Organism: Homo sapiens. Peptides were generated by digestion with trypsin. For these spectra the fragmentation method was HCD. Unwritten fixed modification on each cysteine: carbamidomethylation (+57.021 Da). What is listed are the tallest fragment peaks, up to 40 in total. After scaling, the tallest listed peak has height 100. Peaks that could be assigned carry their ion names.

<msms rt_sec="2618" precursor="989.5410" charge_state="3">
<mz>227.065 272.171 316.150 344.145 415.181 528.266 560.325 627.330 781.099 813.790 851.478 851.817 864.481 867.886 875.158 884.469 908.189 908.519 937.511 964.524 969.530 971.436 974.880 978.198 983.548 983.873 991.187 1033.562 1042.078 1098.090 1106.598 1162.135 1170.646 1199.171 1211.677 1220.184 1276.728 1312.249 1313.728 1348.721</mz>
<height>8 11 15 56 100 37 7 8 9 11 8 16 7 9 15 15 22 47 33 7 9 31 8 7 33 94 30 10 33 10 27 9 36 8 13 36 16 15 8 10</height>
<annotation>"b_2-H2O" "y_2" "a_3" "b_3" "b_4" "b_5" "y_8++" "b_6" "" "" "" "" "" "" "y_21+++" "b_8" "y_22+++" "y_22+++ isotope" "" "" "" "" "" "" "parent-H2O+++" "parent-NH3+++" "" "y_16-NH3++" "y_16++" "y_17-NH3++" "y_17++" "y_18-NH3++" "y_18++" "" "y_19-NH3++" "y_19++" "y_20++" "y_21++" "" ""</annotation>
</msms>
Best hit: (ac)-SDVAIVKEGWLHKRGEYIKTWRPR
Probability: 90%
Mods: acetylation on the N-terminus
Matched intensity: 76%
Backbone bonds with an ion: 9 of 23
Protein match: RAC-alpha serine/threonine-protein kinase (AKT1, P31749)
Location: 2-25
Organism: Homo sapiens
Measured neutral mass: 2965.601 Da
Order taken from the database: S1-D2, G9-E16, Y17-R22, P23-R24